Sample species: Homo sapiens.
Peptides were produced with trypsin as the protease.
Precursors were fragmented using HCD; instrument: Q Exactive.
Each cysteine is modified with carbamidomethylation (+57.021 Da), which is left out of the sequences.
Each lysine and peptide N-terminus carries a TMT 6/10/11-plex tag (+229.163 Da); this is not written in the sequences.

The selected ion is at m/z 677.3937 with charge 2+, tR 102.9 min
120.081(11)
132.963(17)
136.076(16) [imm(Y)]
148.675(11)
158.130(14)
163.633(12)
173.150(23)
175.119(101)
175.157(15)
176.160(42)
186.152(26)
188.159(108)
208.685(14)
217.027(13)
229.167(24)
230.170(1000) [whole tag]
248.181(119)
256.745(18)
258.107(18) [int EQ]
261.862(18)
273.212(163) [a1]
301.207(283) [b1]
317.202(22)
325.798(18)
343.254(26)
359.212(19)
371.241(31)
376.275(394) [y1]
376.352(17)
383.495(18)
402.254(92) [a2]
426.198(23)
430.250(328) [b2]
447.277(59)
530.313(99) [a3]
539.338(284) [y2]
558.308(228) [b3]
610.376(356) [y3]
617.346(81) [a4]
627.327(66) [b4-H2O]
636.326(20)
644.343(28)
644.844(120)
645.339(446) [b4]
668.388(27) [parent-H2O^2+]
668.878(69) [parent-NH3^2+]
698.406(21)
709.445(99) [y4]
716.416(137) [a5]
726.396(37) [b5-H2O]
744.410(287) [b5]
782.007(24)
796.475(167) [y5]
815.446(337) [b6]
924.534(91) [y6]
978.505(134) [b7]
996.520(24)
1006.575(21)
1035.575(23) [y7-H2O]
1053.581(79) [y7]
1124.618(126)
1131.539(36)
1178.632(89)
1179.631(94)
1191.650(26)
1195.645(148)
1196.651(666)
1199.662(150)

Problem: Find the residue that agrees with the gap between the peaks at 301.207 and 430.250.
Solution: Observed difference: 129.043. Matching residue: glutamate (E). Residue mass: 129.043.

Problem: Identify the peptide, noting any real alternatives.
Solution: AEQSVAYK
Estimated confidence: almost certain, 99%

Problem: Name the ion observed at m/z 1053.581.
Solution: mz=1053.581; ion=y7; description=the last 7 residues (EQSVAYK), charge 1+

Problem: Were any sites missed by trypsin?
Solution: No, none.

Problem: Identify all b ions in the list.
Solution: b1, b2, b3, b4, b5, b6 and b7.